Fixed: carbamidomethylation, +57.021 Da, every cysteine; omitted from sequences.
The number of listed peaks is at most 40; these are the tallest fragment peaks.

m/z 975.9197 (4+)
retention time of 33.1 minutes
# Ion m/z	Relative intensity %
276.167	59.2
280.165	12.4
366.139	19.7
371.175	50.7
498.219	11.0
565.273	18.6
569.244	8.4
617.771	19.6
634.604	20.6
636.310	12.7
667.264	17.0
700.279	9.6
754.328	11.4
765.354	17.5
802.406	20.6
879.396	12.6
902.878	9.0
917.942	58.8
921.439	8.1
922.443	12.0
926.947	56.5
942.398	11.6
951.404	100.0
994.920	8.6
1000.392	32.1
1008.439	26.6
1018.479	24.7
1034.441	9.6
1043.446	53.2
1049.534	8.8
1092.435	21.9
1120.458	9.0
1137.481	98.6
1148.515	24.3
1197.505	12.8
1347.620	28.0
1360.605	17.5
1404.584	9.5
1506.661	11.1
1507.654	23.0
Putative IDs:
1) AGADIHAENEEPLCPLPSPPTSDSDS[+79.9663]DSEGPEKDTR (very low)
2) AGADIHAENEEPLCPLPSPPTSDS[+79.9663]DSDSEGPEKDTR (very low)
3) AGADIHAENEEPLCPLPSPPTS[+79.9663]DSDSDSEGPEKDTR (very low)
The fragments leave the site open.
Protein match: Nuclear factor NF-kappa-B p100 subunit (NFKB2, Q00653) | Position in protein: 690-725 | Taxon: Homo sapiens | Precursor neutral mass: 3899.650 Da
Assigned peaks (top candidate): y2 276.167, internal PLC 371.175, internal PPTSD 498.219, b6 565.273, b11++ 569.244, b12++ 617.771, b7 636.310, y18+++ 667.264, b14++ 754.328, b8 765.354, y7 802.406, b9 879.396, y17-H3PO4++ 902.878, y19-H3PO4++ 994.920, y18++ 1000.392, b10 1008.439, y9 1018.479, y20-H3PO4++ 1043.446, y20++ 1092.435, b11-NH3 1120.458, b11 1137.481, y22-H3PO4++ 1148.515, y22++ 1197.505, b13 1347.620, y13-H3PO4 1404.584, b14 1507.654

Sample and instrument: Sample organism: Homo sapiens. Experimental condition: strain: U2OS; material: cells; genotype: stable HA-RelA expression; treatment: vehicle (DMSO); dose: 0.1% DMSO; time: 120 min; medium: DMEM with 10% FBS; extract: anti-HA RelA immunoprecipitation, TiO2 phosphopeptide enrichment. enzyme=trypsin. Acquisition: HCD on Q Exactive HF.